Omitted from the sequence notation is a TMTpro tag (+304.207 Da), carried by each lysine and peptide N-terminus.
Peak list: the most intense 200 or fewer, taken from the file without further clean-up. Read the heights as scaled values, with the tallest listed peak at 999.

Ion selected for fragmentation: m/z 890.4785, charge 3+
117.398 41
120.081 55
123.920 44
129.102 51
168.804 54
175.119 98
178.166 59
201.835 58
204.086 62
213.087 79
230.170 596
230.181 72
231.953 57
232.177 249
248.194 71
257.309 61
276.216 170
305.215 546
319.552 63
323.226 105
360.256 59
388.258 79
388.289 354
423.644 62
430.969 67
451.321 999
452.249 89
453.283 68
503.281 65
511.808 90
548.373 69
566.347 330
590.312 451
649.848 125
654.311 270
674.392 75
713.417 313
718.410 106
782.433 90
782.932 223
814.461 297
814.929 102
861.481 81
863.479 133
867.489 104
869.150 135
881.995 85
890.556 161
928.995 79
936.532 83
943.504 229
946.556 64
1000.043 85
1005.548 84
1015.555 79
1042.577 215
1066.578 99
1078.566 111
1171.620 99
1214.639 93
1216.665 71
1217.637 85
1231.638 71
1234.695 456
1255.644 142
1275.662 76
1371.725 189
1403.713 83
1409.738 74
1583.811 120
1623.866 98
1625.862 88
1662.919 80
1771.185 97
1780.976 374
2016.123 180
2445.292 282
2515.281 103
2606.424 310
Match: M(+15.99)SDKPDLSEVETFDK
Est. probability: 99%
Chemical formula: C98[13C]21H192N20[15N]6O39S
Calculated monoisotopic mass: 2668.4087 Da
Precursor mass error: +1.8 ppm
Share of listed intensity explained: 44%
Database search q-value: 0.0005
Neutral mass: 2668.414 Da
Stretches of unproven order: S2-D3, P5-D6, L7-S8
Peak identities:
* 451.321 = y(1)
* 566.347 = y(2)
* 713.417 = y(3)
* 814.461 = y(4)
* 943.504 = y(5)
* 1042.577 = y(6)
* 1171.620 = y(7)
* 1371.725 = y(9)
* 1583.811 = y(11)
* 2016.123 = y(12)
* 452.249 = b(1)
* 654.311 = b(3)
* 649.848 = b(6)²⁺
* 1000.043 = y(12)-NH3²⁺
* 590.312 = b(3)-CH4SO
* 1234.695 = b(6)-CH4SO
* 1662.919 = b(10)-CH4SO
* 869.150 = prec-CH4SO³⁺
* 120.081 = F immonium
* 305.215 = intact tag

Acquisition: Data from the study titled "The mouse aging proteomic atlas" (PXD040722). Sample source (organism): Mus musculus. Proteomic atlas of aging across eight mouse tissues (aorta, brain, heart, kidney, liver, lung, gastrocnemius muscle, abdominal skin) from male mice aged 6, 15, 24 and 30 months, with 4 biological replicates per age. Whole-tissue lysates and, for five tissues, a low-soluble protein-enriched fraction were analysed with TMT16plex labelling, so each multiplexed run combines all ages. Sample conditions: strain: C57BL/6J; genotype: wild type; mixed in run: ages 6, 15, 24 and 30 months. The digesting enzyme was trypsin. MS/MS acquired on Orbitrap Fusion Lumos.